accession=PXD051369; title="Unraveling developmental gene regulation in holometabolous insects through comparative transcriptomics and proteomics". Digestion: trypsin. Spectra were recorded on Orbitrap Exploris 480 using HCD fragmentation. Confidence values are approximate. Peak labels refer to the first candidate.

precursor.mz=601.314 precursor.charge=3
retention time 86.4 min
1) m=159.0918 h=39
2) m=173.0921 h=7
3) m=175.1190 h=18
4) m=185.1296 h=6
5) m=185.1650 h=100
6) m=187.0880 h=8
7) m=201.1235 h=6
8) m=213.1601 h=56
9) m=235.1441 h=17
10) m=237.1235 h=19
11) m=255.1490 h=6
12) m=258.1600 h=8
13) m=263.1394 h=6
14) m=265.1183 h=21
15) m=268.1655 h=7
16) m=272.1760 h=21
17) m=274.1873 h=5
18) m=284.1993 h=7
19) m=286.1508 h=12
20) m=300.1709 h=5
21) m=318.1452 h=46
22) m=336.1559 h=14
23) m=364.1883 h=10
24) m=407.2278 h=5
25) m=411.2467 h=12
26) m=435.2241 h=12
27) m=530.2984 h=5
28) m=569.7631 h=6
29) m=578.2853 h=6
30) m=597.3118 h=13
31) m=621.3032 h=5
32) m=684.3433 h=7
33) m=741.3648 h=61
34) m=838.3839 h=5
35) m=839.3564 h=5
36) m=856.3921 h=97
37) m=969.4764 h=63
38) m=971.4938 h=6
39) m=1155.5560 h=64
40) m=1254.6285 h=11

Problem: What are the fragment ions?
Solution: 175.1190 y1 +R | 274.1873 y2 +V | 411.2467 y3 +H | 597.3118 y5 +GE | 684.3433 y6 +S | 741.3648 y7 +G | 856.3921 y8 +D | 969.4764 y9 +I | 1155.5560 y10 +W | 578.2853 y10++ | 1254.6285 y11 +V | 213.1601 b2 +VL | 284.1993 b3 +A | 838.3839 y8-H2O | 569.7631 y10-NH3++ | 530.2984 b5-H2O | 185.1650 a2 | 173.0921 int(AT) | 185.1296 int(LA) | 235.1441 int(YV-CO) | 237.1235 int(TY-CO) | 263.1394 int(YV) | 265.1183 int(TY) | 272.1760 int(WI-CO) | 300.1709 int(WI) | 318.1452 int(ATY-H2O) | 336.1559 int(ATY) | 364.1883 int(TYV) | 435.2241 int(ATYV) | 159.0918 imm(W)

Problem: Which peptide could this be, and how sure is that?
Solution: VLATYVWIDGSGEHVR
Reliability: secure, 99%

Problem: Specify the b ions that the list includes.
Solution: b2 and b3.

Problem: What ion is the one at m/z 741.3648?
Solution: m/z 741.3648 is identified as y7, representing the last 7 residues (GSGEHVR), charge 1+.